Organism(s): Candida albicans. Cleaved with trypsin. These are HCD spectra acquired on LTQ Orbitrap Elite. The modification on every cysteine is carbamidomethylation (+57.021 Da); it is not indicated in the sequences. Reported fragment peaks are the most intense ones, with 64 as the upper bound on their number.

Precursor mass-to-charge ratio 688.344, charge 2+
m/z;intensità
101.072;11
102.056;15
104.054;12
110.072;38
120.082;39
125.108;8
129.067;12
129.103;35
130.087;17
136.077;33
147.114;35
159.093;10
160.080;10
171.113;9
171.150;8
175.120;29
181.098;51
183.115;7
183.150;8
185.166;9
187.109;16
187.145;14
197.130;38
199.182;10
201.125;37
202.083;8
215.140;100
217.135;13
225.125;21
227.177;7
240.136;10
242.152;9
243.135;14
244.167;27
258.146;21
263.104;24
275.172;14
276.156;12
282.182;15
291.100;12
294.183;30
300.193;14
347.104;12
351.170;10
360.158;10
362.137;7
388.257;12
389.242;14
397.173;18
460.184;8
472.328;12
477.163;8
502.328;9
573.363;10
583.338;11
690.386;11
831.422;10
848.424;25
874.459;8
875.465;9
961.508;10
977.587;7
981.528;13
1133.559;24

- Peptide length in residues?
  The peptide is 12 residues long.

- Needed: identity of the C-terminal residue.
  K, lysine.

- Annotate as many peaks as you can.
  y1 at 147.114, y2 at 276.156, y3 at 389.242, y4 at 502.328, y5 at 573.363, y7 at 848.424, y8 at 961.508, y10 at 1133.559, b2 at 243.135, y1-H2O at 129.103, y1-NH3 at 130.087, y2-H2O at 258.146, b2-H2O at 225.125, b4-H2O at 397.173, a1 at 102.056, a2 at 215.140, internal CDA at 347.104

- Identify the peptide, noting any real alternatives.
  EIGDLCDALLEK
Est. probability: 0.99
Other candidates: -

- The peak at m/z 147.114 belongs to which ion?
  m/z 147.114 is assigned as y1, that is, the last residue (K), charge 1+.

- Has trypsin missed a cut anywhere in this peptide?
  None present.

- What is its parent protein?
  5'-deoxynucleotidase (CAALFM_CR03020CA, Q5A1X9), residues 236 to 247.